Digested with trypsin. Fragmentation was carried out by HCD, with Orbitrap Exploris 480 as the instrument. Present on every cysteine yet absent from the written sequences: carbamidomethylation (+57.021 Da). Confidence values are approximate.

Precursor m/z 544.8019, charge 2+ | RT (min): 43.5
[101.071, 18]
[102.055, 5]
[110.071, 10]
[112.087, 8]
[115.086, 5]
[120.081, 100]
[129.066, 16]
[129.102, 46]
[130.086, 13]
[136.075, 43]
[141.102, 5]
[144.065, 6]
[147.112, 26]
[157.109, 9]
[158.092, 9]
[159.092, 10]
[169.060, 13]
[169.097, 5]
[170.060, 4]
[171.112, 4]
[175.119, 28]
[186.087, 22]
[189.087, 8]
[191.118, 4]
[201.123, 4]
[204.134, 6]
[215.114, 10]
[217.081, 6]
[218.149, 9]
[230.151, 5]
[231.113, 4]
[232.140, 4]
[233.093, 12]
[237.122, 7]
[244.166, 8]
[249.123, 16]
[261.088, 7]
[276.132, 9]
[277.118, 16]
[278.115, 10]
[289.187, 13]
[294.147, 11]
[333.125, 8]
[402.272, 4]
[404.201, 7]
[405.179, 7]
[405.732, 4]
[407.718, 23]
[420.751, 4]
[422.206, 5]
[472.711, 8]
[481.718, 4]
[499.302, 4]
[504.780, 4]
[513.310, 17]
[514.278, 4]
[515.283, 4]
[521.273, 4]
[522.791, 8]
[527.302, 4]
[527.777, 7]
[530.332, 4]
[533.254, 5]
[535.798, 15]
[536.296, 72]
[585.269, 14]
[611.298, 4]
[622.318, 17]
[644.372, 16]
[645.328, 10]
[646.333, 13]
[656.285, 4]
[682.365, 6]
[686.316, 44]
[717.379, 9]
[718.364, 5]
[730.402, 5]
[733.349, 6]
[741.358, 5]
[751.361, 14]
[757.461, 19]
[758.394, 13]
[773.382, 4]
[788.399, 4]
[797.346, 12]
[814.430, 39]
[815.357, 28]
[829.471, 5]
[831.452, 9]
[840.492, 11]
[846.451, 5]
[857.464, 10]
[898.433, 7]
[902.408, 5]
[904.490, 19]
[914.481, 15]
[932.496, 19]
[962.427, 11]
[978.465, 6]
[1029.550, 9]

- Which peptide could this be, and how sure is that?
  1. RTLCNLVGR [99%]

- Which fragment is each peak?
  {"y7-NH3": 814.430, "y1": 175.119, "y7-NH3²⁺": 407.718, "y8": 932.496, "b8": 914.481, "precursor-H2O²⁺": 535.798, "b6": 758.394, "y2-NH3": 215.114, "b7": 857.464, "y1-NH3": 158.092, "y1-H2O": 157.109, "y7": 831.452, "imm R-NH3": 112.087, "y6": 718.364, "a6": 730.402, "a7": 829.471, "y2": 232.140}
Looks chimeric with: GAFETYQM[Oxidation]K (2+), giving b2 129.066, y1 147.112, b3 276.132, y2 294.147, b4 405.179, y3 422.206, y4 585.269, y5 686.316, b7 797.346, y6 815.357, y7 962.427